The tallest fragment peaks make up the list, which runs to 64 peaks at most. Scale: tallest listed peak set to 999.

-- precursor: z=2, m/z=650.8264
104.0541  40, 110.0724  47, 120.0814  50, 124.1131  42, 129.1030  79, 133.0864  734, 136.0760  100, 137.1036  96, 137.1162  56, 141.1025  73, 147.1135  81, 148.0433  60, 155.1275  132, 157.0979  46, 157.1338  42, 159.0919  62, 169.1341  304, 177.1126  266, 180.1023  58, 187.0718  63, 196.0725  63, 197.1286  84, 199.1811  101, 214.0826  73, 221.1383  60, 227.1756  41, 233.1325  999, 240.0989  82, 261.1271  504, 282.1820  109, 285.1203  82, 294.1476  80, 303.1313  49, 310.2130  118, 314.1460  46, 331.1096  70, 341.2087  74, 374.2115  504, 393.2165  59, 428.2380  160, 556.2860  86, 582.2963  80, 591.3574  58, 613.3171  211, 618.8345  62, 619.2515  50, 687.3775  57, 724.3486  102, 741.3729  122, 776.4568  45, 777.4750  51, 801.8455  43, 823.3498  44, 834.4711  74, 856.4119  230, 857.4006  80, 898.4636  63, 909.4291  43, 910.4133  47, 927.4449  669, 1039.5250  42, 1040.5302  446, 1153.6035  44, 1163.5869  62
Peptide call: M[Oxidation]LLADQGQSWK[Label:13C(6)15N(2)], 0.99
Modified residues: oxidation on M1 and a heavy SILAC label on K11 | Formula: C50[13C]6H89N13[15N]2O18S | Calculated mass: 1299.6373 Da | Precursor mass error: +0.7 ppm | Explained intensity: 58% | From protein: Glutathione S-transferase P (GSTP1, P09211) | Protein's organism: Homo sapiens | Precursor neutral mass: 1299.638 Da
Peak labels: 104.05 = imm. M, 137.12 = y1-H2O, 155.13 = y1, 159.09 = imm. W, 187.07 = internal AD, 197.13 = b2-CH4SO, 199.18 = internal LL-CO, 227.18 = internal LL, 233.13 = a2, 261.13 = b2, 310.21 = b3-CH4SO, 314.15 = internal QGQ, 341.21 = y2, 374.21 = b3, 428.24 = y3, 556.29 = y4, 613.32 = y5, 724.35 = y6-NH3, 741.37 = y6, 856.41 = y7, 909.43 = y8-H2O, 910.41 = y8-NH3, 927.44 = y8, 1040.53 = y9, 1153.60 = y10

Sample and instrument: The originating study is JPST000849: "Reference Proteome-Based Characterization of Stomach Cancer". Organism of origin: Homo sapiens. Experimental condition: strain: MKN-74; material: cells; health: stomach cancer; fraction: fraction 7. Cleaved with trypsin. The mass spectrometer used was Q Exactive, with HCD as the fragmentation method.